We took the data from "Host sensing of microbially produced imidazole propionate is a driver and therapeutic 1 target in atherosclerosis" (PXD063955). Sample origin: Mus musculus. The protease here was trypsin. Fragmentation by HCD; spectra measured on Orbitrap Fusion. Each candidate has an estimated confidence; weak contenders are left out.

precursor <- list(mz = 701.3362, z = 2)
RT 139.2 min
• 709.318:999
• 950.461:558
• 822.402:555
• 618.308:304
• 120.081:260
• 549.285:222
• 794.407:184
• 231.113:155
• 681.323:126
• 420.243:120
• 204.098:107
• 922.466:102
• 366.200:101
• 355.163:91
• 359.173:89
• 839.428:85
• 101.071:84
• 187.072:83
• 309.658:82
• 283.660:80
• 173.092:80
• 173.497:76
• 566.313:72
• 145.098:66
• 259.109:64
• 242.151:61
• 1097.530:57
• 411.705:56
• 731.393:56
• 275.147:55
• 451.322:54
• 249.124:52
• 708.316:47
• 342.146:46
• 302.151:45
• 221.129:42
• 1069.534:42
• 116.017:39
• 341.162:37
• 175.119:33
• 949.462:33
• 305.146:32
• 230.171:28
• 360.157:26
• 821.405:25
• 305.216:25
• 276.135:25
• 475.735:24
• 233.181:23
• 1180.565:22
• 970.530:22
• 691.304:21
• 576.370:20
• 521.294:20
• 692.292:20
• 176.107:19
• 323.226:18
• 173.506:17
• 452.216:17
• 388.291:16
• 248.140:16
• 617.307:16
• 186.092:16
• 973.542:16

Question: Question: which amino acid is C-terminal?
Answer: N (asparagine).

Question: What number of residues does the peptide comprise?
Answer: The peptide has 9 residues.

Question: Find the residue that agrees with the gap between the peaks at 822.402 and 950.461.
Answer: Delta = 128.059; match: glutamine (Q) (residue mass 128.059).

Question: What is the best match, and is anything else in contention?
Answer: (+304.21)-DEC(+57.02)LQFTAN, 0.99

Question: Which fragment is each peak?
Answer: {"101.071": "imm(Q)", "120.081": "imm(F)", "145.098": "internal TA-CO", "173.092": "internal TA", "187.072": "y2-NH3", "204.098": "y2", "221.129": "internal FT-CO", "231.113": "internal FT-H2O", "242.151": "internal LQ", "248.140": "internal QF-CO", "249.124": "internal FT", "276.135": "internal QF", "305.146": "y3", "305.216": "intact tag", "420.243": "b1", "452.216": "y4", "521.294": "a2", "549.285": "b2", "681.323": "a3", "691.304": "b3-H2O", "709.318": "b3", "794.407": "a4", "822.402": "b4", "922.466": "a5", "950.461": "b5", "1069.534": "a6", "1097.530": "b6", "1180.565": "b7-H2O"}

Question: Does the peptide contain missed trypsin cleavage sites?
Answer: Missed sites: 0.

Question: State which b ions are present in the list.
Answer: b1, b2, b3, b4, b5 and b6.

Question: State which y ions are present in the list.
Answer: y2, y3 and y4.

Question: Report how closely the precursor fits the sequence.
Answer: Calc. m/z 701.3356, error +0.8 ppm.